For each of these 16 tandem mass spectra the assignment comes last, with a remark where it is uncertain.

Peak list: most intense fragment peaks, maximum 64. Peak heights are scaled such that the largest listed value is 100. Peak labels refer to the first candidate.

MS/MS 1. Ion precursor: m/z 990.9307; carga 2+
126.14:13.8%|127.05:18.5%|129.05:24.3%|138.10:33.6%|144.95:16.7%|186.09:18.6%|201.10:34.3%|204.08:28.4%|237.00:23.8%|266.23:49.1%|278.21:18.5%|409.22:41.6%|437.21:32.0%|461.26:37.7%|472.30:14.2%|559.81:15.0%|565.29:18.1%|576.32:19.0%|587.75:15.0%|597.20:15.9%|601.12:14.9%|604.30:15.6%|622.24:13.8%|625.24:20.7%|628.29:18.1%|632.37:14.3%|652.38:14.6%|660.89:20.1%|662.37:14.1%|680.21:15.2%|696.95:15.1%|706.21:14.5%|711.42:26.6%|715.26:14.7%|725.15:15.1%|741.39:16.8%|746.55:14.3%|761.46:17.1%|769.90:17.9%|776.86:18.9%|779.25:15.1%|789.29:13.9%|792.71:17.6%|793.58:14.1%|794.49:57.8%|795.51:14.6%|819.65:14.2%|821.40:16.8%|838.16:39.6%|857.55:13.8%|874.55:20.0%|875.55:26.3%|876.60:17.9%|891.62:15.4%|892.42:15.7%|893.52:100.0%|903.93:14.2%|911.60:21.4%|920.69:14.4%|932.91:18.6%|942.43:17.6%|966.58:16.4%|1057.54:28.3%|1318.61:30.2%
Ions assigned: y4 = 461.26 | y5 +D = 576.32 | y9 = 1057.54 | b2 +AE = 201.10 | b4 +VH = 437.21 | b5 +K = 565.29 | b6 +D = 680.21 | y1-H2O = 129.05 | y12-H3PO4 = 1318.61 | b6-H2O = 662.37 | a4 = 409.22 | a6 = 652.38
Rank 1: AEVHKDEDS(ph)AKDDNTVK (98%)
Error: -0.3 ppm

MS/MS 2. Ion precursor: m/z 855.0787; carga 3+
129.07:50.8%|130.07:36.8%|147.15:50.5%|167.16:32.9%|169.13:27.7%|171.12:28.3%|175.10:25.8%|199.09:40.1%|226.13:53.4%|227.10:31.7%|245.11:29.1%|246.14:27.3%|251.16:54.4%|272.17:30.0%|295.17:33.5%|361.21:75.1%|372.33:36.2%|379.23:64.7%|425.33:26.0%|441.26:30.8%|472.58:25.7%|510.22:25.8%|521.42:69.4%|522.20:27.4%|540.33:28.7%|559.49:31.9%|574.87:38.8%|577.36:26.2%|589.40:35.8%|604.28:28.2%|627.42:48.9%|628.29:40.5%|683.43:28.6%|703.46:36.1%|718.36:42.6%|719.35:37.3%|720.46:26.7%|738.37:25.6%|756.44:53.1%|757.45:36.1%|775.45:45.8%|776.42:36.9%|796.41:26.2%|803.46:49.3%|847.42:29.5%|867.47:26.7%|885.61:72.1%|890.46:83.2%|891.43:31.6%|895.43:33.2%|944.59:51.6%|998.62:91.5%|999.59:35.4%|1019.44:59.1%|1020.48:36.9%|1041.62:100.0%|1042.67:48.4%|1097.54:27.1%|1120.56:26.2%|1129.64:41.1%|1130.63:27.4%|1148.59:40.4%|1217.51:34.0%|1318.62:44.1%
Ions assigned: y1 +K = 147.15 | y7 = 776.42 | y8 +A = 847.42 | y9 +P = 944.59 | y10 +P = 1041.62 | y10++ = 521.42 | b2 +HL = 251.16 | b3 +Q = 379.23 | b5 +PT = 577.36 | b7 +PE = 803.46 | b3-H2O = 361.21 | b10-H3PO4 = 1097.54 | y10 M+1 = 1042.67
Rank 1: HLQPTPEPQS(ph)PTEPPAWGSSIVK (95%)
Error: -0.5 ppm

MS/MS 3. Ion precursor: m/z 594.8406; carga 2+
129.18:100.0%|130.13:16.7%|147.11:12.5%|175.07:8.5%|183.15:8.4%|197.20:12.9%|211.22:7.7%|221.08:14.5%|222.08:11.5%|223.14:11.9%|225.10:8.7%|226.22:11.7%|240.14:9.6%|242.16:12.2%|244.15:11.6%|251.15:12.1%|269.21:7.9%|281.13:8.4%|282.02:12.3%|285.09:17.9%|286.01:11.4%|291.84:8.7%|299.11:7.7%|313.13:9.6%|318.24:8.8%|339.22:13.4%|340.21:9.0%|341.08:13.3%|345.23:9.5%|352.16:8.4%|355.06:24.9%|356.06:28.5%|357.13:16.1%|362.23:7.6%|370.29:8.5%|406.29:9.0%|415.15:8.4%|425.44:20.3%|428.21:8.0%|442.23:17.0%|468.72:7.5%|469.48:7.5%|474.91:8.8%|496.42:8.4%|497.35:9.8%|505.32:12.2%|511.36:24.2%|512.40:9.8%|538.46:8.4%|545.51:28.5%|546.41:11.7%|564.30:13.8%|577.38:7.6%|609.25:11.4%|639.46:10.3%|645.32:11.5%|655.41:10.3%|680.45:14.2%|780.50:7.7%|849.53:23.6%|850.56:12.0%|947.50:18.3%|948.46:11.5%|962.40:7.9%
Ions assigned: y1 +K = 147.11 | y3 +PT = 345.23 | y5 +PS(ph) = 609.25 | y8 +PLK = 947.50 | b2 +KI = 242.16 | b3 +P = 339.22 | y1-H2O = 129.18 | y5-H3PO4 = 511.36 | y6-H3PO4 = 639.46 | y8-H3PO4 = 849.53 | b2-NH3 = 225.10 | y5-H3PO4 M+1 = 512.40 | y8 M+1 = 948.46
Rank 1: KIPLKPS(ph)PTK (95%)
Error: -1.1 ppm

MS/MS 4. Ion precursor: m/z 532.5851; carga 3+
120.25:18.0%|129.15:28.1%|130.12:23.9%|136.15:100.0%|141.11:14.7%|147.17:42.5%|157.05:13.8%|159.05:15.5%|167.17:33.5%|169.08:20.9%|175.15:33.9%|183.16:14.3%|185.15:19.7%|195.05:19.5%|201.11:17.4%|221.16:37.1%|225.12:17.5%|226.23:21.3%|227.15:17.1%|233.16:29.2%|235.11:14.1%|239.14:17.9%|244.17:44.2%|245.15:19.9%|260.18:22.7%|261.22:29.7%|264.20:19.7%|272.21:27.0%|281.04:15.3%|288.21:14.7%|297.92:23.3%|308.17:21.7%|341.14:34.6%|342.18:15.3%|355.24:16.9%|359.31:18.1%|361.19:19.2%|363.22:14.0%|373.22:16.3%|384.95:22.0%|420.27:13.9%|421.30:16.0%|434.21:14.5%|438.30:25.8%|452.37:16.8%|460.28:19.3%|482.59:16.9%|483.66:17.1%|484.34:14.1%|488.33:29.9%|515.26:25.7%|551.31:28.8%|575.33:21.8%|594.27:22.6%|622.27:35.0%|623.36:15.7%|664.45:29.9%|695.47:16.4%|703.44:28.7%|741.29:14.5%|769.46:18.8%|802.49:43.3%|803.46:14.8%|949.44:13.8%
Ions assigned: y1 +K = 147.17 | y2 +P = 244.17 | y4 +GH = 438.30 | y5 +L = 551.31 | y6 +L = 664.45 | b2 +HG = 195.05 | b5 +S(ph)PY = 622.27 | y1-H2O = 129.15 | y2-H2O = 226.23 | y3-H2O = 363.22 | y4-H2O = 420.27 | y4-NH3 = 421.30 | b3-H3PO4 = 264.20 | b4-H3PO4 = 361.19 | a2 = 167.17 | a5 = 594.27 | imm F = 120.25 | imm Y = 136.15 | b5 M+1 = 623.36
Rank 1: HGS(ph)PYFYLLGHPK (80%) / HGSPY(ph)FYLLGHPK (15%)
Same sequence; the site is what is uncertain.

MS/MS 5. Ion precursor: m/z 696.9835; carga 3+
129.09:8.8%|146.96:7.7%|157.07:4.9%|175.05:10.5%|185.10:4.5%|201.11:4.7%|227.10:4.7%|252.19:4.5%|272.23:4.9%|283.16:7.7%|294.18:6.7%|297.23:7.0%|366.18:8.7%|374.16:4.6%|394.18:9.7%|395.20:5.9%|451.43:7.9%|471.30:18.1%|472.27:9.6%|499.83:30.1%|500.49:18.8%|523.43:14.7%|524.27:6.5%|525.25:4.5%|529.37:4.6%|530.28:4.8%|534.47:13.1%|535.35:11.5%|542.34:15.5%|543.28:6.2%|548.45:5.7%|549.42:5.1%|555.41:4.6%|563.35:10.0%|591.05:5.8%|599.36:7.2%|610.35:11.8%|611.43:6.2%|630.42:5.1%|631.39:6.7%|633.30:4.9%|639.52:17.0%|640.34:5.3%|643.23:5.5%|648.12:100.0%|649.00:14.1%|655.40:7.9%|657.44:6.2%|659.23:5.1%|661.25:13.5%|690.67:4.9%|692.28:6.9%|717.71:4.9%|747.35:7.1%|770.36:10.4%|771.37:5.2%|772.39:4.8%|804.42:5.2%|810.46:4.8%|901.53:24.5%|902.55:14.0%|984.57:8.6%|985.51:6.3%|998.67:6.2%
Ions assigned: y1 +R = 175.05 | y3 +AQ = 374.16 | y4 +P = 471.30 | y5 +A = 542.34 | y6 +I = 655.40 | y7 +D = 770.36 | b2 +RH = 294.18 | b5 +S(ph)SL = 661.25 | y1-H2O = 157.07 | b5-H3PO4 = 563.35 | b5-H2O = 643.23 | a1 = 129.09 | y5 M+1 = 543.28
Rank 1: RHS(ph)SLPTESDEDIAPAQR (70%) / RHSS(ph)LPTESDEDIAPAQR (25%)
Same sequence; the site is what is uncertain.

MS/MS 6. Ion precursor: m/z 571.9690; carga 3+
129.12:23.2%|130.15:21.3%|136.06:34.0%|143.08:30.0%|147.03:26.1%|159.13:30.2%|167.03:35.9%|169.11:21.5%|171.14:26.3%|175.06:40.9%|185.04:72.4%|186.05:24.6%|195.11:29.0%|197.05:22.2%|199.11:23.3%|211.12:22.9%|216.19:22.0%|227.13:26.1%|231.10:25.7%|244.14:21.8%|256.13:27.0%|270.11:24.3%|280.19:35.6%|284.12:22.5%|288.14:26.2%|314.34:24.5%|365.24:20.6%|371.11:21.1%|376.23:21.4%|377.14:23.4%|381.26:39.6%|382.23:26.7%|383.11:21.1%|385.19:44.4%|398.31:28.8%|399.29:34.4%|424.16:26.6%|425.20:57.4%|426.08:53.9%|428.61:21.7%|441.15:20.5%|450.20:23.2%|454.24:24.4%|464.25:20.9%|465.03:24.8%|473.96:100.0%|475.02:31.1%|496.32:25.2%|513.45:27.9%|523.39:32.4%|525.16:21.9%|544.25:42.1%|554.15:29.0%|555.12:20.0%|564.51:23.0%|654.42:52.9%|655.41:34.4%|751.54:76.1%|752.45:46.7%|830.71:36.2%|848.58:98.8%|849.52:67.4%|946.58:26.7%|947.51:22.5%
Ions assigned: y1 +R = 175.06 | y2 +I = 288.14 | y3 +P = 385.19 | y8 = 946.58 | y8++ = 473.96 | b2 +AA = 143.08 | b3 +L = 256.13 | y2-H2O = 270.11 | y4-H3PO4 = 454.24 | y7-H3PO4 = 751.54 | b7 or y6-H3PO4 = 654.42
Rank 1: AALPSLTNPPSLS(ph)PIR (98%)
Error: -0.6 ppm

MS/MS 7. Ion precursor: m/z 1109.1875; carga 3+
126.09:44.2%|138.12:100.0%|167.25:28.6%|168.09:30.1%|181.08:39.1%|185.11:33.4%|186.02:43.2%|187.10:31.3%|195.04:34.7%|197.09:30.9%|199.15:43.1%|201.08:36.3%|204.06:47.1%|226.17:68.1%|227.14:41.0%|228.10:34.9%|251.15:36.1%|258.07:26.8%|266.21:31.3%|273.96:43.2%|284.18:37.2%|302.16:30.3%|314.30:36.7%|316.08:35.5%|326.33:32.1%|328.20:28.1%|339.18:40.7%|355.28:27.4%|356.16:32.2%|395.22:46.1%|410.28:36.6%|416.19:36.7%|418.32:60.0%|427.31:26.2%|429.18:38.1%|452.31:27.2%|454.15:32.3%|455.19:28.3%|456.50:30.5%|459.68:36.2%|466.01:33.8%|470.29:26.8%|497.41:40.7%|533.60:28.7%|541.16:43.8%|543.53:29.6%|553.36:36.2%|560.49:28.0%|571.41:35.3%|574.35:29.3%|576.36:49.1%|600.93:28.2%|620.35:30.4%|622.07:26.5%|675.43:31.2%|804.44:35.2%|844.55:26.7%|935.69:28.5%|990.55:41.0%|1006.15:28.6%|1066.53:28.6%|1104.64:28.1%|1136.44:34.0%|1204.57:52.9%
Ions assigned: none
Rank 1: unknown

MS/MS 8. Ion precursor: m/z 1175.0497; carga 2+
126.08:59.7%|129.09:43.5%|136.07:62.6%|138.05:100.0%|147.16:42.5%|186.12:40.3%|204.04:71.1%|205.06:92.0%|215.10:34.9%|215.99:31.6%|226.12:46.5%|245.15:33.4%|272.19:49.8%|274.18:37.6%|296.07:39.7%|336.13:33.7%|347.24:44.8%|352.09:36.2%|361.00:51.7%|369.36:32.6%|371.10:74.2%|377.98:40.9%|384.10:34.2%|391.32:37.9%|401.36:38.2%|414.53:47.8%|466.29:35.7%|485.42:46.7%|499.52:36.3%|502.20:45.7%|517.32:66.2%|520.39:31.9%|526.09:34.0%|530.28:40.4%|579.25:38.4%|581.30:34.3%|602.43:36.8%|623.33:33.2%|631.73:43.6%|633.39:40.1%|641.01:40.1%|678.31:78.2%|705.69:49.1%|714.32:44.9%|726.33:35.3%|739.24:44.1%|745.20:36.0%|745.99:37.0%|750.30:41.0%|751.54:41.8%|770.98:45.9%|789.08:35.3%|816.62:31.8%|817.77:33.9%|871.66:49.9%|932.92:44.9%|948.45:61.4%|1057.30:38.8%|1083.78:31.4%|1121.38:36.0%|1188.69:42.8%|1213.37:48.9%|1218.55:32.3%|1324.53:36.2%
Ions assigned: none
Rank 1: none found

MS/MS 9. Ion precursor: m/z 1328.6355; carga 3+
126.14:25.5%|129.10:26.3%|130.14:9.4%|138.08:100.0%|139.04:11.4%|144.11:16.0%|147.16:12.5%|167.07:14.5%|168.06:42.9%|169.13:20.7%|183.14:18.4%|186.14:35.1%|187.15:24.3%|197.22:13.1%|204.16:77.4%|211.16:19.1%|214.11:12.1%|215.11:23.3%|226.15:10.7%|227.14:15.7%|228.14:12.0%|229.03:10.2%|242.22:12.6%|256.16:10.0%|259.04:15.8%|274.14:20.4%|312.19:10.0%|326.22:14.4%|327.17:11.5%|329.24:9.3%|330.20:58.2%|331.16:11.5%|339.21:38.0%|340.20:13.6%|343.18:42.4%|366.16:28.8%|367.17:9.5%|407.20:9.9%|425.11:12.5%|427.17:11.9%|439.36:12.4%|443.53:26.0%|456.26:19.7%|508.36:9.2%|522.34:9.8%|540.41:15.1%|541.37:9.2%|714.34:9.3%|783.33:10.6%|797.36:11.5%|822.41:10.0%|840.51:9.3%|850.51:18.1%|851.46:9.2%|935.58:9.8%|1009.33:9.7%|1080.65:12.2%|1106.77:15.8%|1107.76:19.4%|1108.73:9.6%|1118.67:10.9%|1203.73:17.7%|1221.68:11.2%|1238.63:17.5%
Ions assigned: none
Rank 1: unassigned

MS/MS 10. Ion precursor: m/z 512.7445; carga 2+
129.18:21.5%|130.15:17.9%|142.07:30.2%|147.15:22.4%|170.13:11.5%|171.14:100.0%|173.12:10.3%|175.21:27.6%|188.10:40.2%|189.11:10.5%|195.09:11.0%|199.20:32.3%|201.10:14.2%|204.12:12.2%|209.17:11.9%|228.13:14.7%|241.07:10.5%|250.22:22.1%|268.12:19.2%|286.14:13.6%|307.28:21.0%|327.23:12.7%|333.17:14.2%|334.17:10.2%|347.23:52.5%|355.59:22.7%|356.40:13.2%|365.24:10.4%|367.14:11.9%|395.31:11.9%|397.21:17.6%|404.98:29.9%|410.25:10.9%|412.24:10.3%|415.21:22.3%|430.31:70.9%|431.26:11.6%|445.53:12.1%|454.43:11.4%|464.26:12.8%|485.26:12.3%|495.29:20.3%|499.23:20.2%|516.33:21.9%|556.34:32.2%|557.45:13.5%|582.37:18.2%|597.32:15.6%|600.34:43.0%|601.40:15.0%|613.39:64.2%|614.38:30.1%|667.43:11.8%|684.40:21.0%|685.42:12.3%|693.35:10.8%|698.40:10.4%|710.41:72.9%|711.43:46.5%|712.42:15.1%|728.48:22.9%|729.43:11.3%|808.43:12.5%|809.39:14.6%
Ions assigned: y1 +R = 175.21 | y3 +SA = 333.17 | y4 +P = 430.31 | y5 +S(ph) = 597.32 | y6 +T = 698.40 | b2 +VV = 199.20 | b3 +Q = 327.23 | y2-H2O = 228.13 | y5-H3PO4 = 499.23 | y6-H3PO4 = 600.34 | y7-H3PO4 = 728.48 | b4-H2O = 410.25 | a2 = 171.14 | y4 M+1 = 431.26 | y6-H3PO4 M+1 = 601.40 | y7-H3PO4 M+1 = 729.43
Rank 1: VVQTS(ph)PSAR (99%)
Error: -0.6 ppm

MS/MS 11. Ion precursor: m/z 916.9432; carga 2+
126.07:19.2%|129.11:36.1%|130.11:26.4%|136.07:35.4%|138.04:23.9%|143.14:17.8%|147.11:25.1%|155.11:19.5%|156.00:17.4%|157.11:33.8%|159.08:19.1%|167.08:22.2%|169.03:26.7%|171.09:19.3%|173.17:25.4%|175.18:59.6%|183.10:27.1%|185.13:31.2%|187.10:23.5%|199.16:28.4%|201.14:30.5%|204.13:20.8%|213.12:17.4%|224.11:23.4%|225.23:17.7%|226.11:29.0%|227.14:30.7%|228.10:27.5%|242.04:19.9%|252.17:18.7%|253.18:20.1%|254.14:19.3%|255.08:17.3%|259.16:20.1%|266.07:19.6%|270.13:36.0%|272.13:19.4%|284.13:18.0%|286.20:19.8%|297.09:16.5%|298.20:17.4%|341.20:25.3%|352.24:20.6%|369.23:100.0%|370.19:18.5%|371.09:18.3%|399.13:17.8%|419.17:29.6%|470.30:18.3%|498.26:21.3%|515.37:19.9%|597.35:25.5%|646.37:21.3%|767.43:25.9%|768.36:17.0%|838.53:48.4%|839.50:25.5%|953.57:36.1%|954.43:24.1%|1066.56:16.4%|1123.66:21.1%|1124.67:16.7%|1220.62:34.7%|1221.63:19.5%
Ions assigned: y1 +R = 175.18 | y2 +P = 272.13 | y3 +P = 369.23 | y4 +E = 498.26 | y5 +V = 597.35 | y7 +GL = 767.43 | y8 +A = 838.53 | y9 +D = 953.57 | y10 +L = 1066.56 | y11 +G = 1123.66 | y12 +P = 1220.62 | b2 +LS = 201.14 | y1-H2O = 157.11 | y3-NH3 = 352.24 | b2-H2O = 183.10 | b3-H2O = 270.13 | b4-H2O = 341.20 | b6-H3PO4 = 515.37 | a2 = 173.17 | y3 M+1 = 370.19 | y8 M+1 = 839.50 | y9 M+1 = 954.43 | y11 M+1 = 1124.67 | y12 M+1 = 1221.63
Rank 1: LSSASS(ph)PGLDAGLVEPPR (65%) / LSSAS(ph)SPGLDAGLVEPPR (20%) / LSS(ph)ASSPGLDAGLVEPPR (10%)
Same sequence; the site is what is uncertain.

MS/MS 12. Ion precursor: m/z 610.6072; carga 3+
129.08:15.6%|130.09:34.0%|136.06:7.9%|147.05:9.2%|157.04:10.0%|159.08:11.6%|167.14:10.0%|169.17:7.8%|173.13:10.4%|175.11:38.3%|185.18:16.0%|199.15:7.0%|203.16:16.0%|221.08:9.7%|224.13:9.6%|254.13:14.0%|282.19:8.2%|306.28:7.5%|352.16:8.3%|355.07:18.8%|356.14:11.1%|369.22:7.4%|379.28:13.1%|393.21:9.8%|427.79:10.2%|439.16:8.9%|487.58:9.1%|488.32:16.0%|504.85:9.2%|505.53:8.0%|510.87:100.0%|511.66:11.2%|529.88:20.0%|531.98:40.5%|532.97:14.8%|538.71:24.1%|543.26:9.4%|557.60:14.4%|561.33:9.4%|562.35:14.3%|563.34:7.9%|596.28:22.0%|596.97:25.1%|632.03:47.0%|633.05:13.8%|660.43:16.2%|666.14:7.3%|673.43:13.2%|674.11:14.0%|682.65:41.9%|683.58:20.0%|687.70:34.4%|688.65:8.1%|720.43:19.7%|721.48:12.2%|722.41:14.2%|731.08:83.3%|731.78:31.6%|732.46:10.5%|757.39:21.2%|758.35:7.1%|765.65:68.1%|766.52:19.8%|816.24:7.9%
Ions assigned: y2 +MR = 306.28 | y3 +S = 393.21 | y6 +PTE = 720.43 | y8++ +VR = 488.32 | y9++ +S = 531.98 | y11++ +AE = 632.03 | y12++ +T = 682.65 | y13++ +P = 731.08 | b2 +TT = 203.16 | y14-H3PO4++ = 765.65 | y14-H3PO4+++ = 510.87 | y15-H3PO4++ = 816.24 | b3-H2O = 352.16 | b4-H3PO4 = 369.22 | b8-H3PO4 = 757.39 | b8-H3PO4++ = 379.28 | y1 or a2 = 175.11 | b2-H2O or b4-H3PO4++ = 185.18 | b8-H3PO4 M+1 = 758.35
Rank 1: TTS(ph)PTAESVRPTESMR (75%) / TTSPT(ph)AESVRPTESMR (20%)
Same sequence; the site is what is uncertain.

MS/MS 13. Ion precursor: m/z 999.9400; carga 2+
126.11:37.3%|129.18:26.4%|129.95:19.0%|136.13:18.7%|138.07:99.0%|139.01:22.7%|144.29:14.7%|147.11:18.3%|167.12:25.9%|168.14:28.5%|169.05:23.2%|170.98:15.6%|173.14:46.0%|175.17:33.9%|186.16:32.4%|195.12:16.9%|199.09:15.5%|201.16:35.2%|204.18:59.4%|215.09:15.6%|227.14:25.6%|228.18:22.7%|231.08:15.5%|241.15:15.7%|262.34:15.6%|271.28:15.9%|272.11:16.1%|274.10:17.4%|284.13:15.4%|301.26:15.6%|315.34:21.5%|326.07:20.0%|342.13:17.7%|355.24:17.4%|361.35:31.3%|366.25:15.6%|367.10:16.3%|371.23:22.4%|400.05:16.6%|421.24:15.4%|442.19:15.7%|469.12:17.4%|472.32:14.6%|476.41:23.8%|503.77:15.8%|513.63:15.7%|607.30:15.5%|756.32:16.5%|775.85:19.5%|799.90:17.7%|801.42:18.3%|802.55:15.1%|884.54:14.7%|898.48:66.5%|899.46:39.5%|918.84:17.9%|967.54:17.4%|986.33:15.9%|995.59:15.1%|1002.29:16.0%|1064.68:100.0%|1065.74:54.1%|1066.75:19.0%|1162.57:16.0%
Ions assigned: none
Rank 1: no peptide assigned

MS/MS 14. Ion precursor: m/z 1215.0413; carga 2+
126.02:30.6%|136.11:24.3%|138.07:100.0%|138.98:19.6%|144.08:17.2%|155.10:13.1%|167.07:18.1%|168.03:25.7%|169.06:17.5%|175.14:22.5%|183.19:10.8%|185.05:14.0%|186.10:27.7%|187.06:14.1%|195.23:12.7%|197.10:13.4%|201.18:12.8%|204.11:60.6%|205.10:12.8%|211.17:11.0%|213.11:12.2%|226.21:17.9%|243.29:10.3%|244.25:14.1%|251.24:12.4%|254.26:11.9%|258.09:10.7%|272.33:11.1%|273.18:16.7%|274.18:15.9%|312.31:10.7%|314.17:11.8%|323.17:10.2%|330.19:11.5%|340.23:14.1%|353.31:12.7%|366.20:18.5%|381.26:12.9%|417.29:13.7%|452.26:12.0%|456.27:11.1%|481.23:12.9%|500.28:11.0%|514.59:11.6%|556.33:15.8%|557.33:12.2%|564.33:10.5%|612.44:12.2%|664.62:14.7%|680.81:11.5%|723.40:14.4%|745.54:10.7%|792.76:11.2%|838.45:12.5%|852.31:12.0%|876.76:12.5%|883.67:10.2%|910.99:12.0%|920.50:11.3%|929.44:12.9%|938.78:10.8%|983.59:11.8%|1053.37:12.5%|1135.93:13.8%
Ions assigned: none
Rank 1: no reliable match

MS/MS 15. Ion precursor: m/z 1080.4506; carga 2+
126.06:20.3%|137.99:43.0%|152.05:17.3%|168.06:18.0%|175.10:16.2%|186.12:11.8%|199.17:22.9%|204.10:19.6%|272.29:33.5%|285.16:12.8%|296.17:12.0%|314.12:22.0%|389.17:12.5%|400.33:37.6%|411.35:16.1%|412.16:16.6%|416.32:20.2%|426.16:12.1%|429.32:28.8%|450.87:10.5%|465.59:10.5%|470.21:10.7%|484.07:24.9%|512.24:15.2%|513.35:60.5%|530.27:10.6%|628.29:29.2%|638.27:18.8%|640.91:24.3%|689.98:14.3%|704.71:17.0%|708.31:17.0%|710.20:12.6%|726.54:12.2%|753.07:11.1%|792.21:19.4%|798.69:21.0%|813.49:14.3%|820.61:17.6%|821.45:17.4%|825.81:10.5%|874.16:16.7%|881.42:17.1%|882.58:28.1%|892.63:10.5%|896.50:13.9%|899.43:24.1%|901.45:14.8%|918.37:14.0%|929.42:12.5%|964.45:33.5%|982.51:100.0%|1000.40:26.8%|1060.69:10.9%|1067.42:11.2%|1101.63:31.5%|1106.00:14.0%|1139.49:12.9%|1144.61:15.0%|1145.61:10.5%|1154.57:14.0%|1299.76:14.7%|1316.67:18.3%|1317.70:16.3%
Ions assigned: y1 +R = 175.10 | y2 +P = 272.29 | y3 +K = 400.33 | y4 +I = 513.35 | y5 +D = 628.29 | b3 +ESP = 314.12 | b5 +ES = 530.27 | y8-H3PO4 = 899.43 | y9-H3PO4 = 1000.40 | y10-H3PO4 = 1101.63 | y13-H3PO4 = 1316.67 | b2-H2O = 199.17 | b3-H2O = 296.17 | b5-H2O = 512.24 | y13-H3PO4 M+1 = 1317.70
Rank 1: ESPESDTGSATTSS(ph)DDIKPR (60%) / ESPESDTGSATTS(ph)SDDIKPR (30%) / ESPESDTGSATT(ph)SSDDIKPR (5%)
Same sequence; the site is what is uncertain.

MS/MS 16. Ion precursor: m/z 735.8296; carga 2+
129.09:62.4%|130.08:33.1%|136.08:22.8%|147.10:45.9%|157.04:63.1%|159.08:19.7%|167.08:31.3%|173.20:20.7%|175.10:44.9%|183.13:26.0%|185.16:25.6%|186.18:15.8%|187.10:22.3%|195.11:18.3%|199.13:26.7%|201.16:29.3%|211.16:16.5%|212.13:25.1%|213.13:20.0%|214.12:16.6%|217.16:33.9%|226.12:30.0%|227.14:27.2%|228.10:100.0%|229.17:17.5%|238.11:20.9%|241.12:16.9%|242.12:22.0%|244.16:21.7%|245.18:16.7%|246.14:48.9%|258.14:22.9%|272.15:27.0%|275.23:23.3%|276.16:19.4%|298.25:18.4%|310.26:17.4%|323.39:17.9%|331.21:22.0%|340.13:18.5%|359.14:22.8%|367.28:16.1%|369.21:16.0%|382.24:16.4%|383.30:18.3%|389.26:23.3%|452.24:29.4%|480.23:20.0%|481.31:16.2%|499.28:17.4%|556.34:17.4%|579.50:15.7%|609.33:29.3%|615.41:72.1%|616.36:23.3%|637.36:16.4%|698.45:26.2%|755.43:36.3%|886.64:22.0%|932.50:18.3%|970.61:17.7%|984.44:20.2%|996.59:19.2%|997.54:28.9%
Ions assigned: y3 +LEK = 389.26 | y5 +PE = 615.41 | b2 +SS = 175.10 | b3 +A = 246.14 | b4 +I = 359.14 | y1-H2O = 129.09 | y2-H2O = 258.14 | y6-H3PO4 = 698.45 | y7-H3PO4 = 755.43 | b2-H2O = 157.04 | b3-H2O = 228.10 | a4 = 331.21 | y1 or a2 = 147.10 | y8 or b10-H3PO4 = 984.44 | y5 M+1 = 616.36
Rank 1: SSAIQMGT(ph)PELEK (99%)
Error: -1.8 ppm

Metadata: Biological source: Mus musculus. The instrument was Orbitrap Fusion Lumos. MS2 resolution: low (0.5 m/z tolerance).